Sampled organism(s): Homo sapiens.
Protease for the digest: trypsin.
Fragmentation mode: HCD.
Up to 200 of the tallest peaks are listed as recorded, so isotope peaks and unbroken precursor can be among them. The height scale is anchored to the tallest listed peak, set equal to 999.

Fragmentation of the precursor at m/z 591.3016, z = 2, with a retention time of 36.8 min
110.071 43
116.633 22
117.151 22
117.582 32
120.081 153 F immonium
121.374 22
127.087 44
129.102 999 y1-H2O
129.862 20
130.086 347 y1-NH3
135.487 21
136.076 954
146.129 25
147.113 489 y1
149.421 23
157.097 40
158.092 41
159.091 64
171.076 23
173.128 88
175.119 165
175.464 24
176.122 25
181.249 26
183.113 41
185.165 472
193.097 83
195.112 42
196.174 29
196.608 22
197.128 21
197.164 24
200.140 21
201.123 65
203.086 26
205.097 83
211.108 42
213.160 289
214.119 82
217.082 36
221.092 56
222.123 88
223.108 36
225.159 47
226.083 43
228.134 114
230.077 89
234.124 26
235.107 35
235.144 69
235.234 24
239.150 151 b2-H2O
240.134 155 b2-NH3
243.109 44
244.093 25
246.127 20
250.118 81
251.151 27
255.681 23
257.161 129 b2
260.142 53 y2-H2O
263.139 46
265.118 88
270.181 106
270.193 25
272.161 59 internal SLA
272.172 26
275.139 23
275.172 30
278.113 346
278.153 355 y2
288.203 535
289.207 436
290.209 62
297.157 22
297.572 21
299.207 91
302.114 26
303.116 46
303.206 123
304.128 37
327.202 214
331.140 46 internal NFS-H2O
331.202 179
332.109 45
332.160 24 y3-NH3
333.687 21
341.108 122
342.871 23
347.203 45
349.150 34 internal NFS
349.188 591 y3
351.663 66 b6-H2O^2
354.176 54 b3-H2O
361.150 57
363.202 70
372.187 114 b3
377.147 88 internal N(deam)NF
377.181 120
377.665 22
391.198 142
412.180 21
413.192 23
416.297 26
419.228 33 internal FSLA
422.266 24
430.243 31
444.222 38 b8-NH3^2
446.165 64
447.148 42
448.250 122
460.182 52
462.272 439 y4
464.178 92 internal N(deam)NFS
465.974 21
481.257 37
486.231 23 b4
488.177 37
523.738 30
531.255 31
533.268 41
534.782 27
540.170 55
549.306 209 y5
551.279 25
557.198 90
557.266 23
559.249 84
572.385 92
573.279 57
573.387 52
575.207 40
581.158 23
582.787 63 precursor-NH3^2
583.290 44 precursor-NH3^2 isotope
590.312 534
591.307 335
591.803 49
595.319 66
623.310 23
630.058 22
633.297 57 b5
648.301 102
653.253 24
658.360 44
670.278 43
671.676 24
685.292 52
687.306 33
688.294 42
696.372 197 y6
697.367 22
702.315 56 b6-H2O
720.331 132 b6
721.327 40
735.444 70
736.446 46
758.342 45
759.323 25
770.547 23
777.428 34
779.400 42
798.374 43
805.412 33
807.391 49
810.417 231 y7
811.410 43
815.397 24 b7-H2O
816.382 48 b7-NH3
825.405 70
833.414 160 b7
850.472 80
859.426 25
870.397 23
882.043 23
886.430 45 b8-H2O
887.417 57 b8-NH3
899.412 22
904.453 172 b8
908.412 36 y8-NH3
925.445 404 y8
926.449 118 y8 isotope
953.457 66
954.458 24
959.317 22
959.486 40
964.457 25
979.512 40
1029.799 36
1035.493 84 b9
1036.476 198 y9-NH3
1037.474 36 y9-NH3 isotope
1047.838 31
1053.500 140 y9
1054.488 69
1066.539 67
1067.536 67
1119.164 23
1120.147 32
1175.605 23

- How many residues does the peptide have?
  10 amino acid residues.

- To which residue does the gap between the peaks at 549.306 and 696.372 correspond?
  Here the gap is 147.066, a match for phenylalanine (F) with its residue mass of 147.068.

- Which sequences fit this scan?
  KQN(deam)NFSLAMK
Reliability: fairly confident, 95%

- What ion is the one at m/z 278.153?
  The peak at m/z 278.153 is the ion y2, which here means the last 2 residues (MK), charge 1+.